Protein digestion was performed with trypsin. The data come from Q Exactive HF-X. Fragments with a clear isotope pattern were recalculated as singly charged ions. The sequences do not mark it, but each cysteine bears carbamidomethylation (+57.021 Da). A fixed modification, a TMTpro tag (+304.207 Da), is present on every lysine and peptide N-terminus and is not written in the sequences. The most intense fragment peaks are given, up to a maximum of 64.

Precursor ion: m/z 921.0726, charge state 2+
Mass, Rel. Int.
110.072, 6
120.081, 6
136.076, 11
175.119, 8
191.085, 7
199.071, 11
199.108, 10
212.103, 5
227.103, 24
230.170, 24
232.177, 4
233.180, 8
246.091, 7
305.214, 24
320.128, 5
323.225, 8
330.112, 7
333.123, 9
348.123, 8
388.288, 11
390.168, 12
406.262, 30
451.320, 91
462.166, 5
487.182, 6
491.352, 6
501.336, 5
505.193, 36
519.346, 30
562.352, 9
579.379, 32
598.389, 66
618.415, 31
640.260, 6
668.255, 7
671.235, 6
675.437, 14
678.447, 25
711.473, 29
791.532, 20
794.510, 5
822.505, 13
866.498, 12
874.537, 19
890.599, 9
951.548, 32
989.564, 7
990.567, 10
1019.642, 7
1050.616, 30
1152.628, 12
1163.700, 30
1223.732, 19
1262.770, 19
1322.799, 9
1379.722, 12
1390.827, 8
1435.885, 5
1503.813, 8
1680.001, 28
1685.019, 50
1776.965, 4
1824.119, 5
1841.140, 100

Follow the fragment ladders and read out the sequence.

The precursor at m/z 921.0726 with charge 2+ has a neutral mass of 1840.131 Da.

Here is the y series, read from the C-terminus and starting from water plus a proton (19.018):
y1 451.320: +432.302 = K(+304.21)
y2 579.379: +128.059 = Q
y3 678.447: +99.068 = V
y4 791.532: +113.085 = L/I
y5 890.599: +99.067 = V
y6 1019.642: +129.043 = E
y8 1223.732: +204.090 = a gap consistent with F + G
y9 1322.799: +99.067 = V
y10 1435.885: +113.086 = L/I
Interval from the last y ion to the full peptide (MH+): 405.25 = T with the terminal +304.21

With a proton (1.007) as the starting point, the b ladder from the N-terminus reads:
b1 406.262: +405.255 = T with the terminal +304.21
b2 519.346: +113.084 = L/I
b3 618.415: +99.069 = V
b4 675.437: +57.022 = G
b5 822.505: +147.068 = F
b6 951.548: +129.043 = E
b7 1050.616: +99.068 = V
b8 1163.700: +113.084 = L/I
b9 1262.770: +99.070 = V
b10 1390.827: +128.057 = Q
What remains between the final b ion and the whole peptide (MH+, less water)? 432.30 = K(+304.21)

Result: TIVGFEVLVQK, 1840.132 Da (calculated). These steps cannot tell L from I.

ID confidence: 99%
Ions assigned: 120.081 imm F, 305.214 intact tag, 406.262 b1, 451.320 y1, 491.352 a2, 501.336 b2-H2O, 519.346 b2, 562.352 y2-NH3, 579.379 y2, 618.415 b3, 675.437 b4, 678.447 y3, 791.532 y4, 794.510 a5, 822.505 b5, 890.599 y5, 951.548 b6, 1019.642 y6, 1050.616 b7, 1163.700 b8, 1223.732 y8, 1262.770 b9, 1322.799 y9, 1390.827 b10, 1435.885 y10, 1841.140 prec